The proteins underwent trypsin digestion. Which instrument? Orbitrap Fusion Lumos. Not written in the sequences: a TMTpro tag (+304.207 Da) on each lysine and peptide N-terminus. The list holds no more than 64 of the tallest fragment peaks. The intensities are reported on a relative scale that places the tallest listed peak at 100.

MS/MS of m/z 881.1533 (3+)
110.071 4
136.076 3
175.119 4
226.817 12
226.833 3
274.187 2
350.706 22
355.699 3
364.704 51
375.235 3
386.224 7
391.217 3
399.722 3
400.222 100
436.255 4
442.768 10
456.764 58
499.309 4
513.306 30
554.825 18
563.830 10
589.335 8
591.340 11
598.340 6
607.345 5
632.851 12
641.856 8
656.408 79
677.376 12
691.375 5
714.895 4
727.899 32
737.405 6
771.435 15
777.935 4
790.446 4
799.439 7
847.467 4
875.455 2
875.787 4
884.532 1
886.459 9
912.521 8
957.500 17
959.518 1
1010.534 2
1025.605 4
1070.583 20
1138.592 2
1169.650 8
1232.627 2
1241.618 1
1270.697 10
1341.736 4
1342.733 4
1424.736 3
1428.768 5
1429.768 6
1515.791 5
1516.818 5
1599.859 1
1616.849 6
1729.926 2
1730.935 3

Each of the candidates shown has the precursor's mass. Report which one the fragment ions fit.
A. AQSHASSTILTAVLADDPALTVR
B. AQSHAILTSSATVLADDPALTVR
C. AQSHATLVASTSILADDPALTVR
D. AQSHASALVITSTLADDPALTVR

Candidate B. Looking at matched b and y ions, we get 15 for A, 26 for B, 14 for C and 14 for D.

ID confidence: firm, 99%
Fragment matches: [(175.12, "y1 +R"), (274.19, "y2 +V"), (375.24, "y3 +T"), (656.41, "y6 +PAL"), (771.44, "y7 +D"), (386.22, "y7^2"), (886.46, "y8 +D"), (957.50, "y9 +A"), (1070.58, "y10 +L"), (1169.65, "y11 +V"), (1270.70, "y12 +T"), (1341.74, "y13 +A"), (1428.77, "y14 +S"), (1515.79, "y15 +S"), (1616.85, "y16 +T"), (1729.93, "y17 +L"), (591.34, "b3 +AQS"), (364.70, "b4^2 +H"), (799.44, "b5 +A"), (400.22, "b5^2"), (912.52, "b6 +I"), (456.76, "b6^2"), (1025.61, "b7 +L"), (513.31, "b7^2"), (563.83, "b8^2 +T"), (607.35, "b9^2 +S"), (355.70, "b4-H2O^2"), (391.22, "b5-H2O^2"), (554.83, "b8-H2O^2"), (598.34, "b9-H2O^2"), (641.86, "b10-H2O^2"), (677.38, "b11-H2O^2"), (727.90, "b12-H2O^2"), (884.53, "a6"), (110.07, "immonium H"), (1342.73, "y13 13C"), (1429.77, "y14 13C"), (1730.94, "y17 13C")]